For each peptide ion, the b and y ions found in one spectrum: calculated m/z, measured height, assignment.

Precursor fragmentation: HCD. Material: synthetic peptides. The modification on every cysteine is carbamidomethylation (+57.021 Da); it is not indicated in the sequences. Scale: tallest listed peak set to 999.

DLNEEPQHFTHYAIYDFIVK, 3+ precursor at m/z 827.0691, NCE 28
-----
147.113: 373 = y1
229.118: 251 = b2
246.181: 145 = y2
343.161: 145 = b3
472.204: 166 = b4
506.334: 106 = y4
601.246: 78 = b5
621.361: 83 = y5
674.799: 137 = b11^2+
685.361: 62 = y11^2+
756.331: 131 = b12^2+
758.895: 87 = y12^2+
784.424: 154 = y6
791.850: 156 = b13^2+
848.392: 89 = b14^2+
897.508: 119 = y7
939.981: 999 = y15^2+
968.545: 165 = y8
987.437: 261 = b16^2+
1004.502: 237 = y16^2+
1060.971: 107 = b17^2+
1069.023: 188 = y17^2+
1126.045: 308 = y18^2+
1131.609: 135 = y9
-----

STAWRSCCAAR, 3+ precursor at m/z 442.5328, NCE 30
-----
175.119: 82 = y1
189.087: 82 = b2
317.193: 30 = y3
440.697: 115 = y7^2+
477.224: 33 = y4
533.737: 439 = y8^2+
569.256: 999 = y9^2+
619.779: 120 = y10^2+
637.254: 10 = y5
724.286: 63 = y6
-----

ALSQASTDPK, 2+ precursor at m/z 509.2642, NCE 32
-----
147.113: 84 = y1
185.128: 393 = b2
244.166: 999 = y2
272.160: 42 = b3
359.193: 45 = y3
417.204: 31 = y8^2+
460.240: 27 = y4
471.256: 26 = b5
547.272: 157 = y5
618.309: 365 = y6
746.368: 111 = y7
833.400: 650 = y8
-----

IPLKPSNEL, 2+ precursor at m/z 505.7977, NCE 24
-----
132.102: 39 = y1
211.144: 62 = b2
261.145: 7 = y2
324.228: 12 = b3
375.187: 16 = y3
375.729: 2 = b7^2+
400.729: 4 = y7^2+
440.250: 130 = b8^2+
449.256: 999 = y8^2+
452.323: 15 = b4
559.272: 61 = y5
636.408: 3 = b6
687.367: 48 = y6
750.451: 20 = b7
800.451: 114 = y7
879.493: 55 = b8
897.504: 173 = y8
-----